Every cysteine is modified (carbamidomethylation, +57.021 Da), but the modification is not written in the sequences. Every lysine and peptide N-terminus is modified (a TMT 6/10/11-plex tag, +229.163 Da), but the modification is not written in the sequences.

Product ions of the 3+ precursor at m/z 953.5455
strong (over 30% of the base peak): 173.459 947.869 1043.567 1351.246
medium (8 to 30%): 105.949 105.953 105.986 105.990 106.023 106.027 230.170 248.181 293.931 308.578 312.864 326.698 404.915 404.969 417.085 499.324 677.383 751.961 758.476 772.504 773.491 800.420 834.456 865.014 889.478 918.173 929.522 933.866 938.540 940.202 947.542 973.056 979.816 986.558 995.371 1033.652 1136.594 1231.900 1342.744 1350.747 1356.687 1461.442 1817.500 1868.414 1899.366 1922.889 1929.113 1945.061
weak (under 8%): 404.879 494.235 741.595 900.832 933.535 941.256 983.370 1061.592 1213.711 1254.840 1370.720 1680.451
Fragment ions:
* 230.170 = tag ion
* 751.961 = b7(2+)
* 758.476 = y4
* 773.491 = b3
* 800.420 = y11(2+)
* 865.014 = b9(2+)
* 947.542 = precursor-H2O(3+)
* 947.869 = precursor-NH3(3+)
* 986.558 = b11(2+)
* 1043.567 = y13(2+)
* 1136.594 = y15(2+)
* 1356.687 = y9
Assignment: KADKESRPENEEERPK [probable]
Mass error: +2.7 ppm; Share of listed intensity explained: 29%; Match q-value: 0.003; Source protein: Protein XRP2 (RP2, O75695); Position in protein: 10-25; Organism: Homo sapiens; Precursor neutral mass: 2857.615 Da; Order not fixed by the main ion series: A2-D3, K4-E5, S6-R7, P8-E9, N10-E11, E13-K16

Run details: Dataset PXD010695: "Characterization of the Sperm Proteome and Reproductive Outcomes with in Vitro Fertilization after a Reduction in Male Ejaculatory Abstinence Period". In terms of species, the sample is from Homo sapiens. The digestion used trypsin. Mass spectrometer Orbitrap Fusion, fragmentation HCD.